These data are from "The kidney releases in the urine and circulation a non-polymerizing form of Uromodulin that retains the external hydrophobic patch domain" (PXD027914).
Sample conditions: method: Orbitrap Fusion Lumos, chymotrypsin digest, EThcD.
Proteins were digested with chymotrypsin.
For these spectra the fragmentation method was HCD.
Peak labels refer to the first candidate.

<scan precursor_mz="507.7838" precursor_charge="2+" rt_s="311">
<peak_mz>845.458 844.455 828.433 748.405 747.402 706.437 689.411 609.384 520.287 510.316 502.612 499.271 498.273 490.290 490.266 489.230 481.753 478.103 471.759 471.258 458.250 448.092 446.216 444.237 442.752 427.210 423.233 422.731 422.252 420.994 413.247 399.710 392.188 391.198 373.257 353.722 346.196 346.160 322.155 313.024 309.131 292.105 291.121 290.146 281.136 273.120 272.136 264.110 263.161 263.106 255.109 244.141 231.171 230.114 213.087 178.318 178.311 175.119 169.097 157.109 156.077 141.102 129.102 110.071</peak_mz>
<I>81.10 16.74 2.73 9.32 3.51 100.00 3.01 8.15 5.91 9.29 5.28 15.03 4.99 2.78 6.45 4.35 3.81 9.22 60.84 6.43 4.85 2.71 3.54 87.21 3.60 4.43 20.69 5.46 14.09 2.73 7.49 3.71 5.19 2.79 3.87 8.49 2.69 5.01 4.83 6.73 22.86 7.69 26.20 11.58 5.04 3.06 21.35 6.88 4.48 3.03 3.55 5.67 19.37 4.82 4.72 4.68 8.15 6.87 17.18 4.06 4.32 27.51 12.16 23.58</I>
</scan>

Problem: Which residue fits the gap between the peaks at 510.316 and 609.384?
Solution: For a gap of 99.068, the match is valine (V), with residue mass 99.068.

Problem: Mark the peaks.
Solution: y3 (373.257), y4 (510.316), y5 (609.384), y6 (706.437), y6²⁺ (353.722), y7²⁺ (422.252), b3 (309.131), b7²⁺ (399.710), y6-NH3 (689.411), b3-H2O (291.121), b3-NH3 (292.105), b7-NH3²⁺ (391.198), a3 (281.136), precursor-NH3²⁺ (499.271), internal-PVHR (490.290), imm(H) (110.071)

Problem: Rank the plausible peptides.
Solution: GNHPVHRVV (near certain, 99%)

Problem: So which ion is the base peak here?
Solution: The signal at m/z 706.437 corresponds to y6, namely the last 6 residues (PVHRVV), charge 1+.